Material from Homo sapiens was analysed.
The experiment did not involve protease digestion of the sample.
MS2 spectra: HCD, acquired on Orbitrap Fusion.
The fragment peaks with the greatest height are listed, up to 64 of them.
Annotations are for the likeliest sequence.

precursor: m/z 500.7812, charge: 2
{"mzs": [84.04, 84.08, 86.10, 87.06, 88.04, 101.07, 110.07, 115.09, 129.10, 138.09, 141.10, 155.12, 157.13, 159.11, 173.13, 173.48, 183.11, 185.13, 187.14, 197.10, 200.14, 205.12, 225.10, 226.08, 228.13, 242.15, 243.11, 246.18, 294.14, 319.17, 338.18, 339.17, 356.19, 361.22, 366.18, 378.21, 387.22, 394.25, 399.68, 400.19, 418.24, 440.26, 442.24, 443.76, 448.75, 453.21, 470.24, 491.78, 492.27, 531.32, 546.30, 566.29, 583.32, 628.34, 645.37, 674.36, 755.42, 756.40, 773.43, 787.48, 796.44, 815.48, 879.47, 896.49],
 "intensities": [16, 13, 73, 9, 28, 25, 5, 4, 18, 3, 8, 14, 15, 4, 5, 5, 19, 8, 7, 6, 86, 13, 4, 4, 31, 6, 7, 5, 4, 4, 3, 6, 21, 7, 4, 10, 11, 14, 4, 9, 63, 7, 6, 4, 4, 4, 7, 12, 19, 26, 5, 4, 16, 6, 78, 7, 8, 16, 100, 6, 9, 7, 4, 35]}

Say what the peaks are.
205.12 = y2 +SV, 361.22 = y3 +R, 418.24 = y4 +G, 531.32 = y5 +I, 645.37 = y6 +N, 773.43 = y7 +Q, 387.22 = y7(2+), 443.76 = y8(2+) +L, 228.13 = b2 +NL, 356.19 = b3 +Q, 470.24 = b4 +N, 583.32 = b5 +I, 796.44 = b7 +GR, 442.24 = b8(2+) +S, 628.34 = y6-17, 755.42 = y7-18, 756.40 = y7-17, 378.21 = y7-18(2+), 338.18 = b3-18, 339.17 = b3-17, 453.21 = b4-17, 566.29 = b5-17, 87.06 = a1, 200.14 = a2, 491.78 = prec-18(2+), 492.27 = prec-17(2+), 242.15 = internal-LQ, 243.11 = internal-QN, 84.04 = imm(Q-17), 86.10 = imm(L/I), 101.07 = imm(Q)

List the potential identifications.
NLQNIGRSV
Estimated confidence: 0.99
Alternative assignments: none close

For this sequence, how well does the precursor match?
From the calculated m/z, 500.7803, an error of +1.7 ppm follows.

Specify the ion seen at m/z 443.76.
m/z 443.76 is labelled y8(2+), which refers to the last 8 residues (LQNIGRSV), charge 2+.

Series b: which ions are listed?
b2, b3, b4, b5, b7 and b8.

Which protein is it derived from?
Ankyrin repeat and LEM domain-containing protein 2 (ANKLE2, Q86XL3), residues 740 to 748.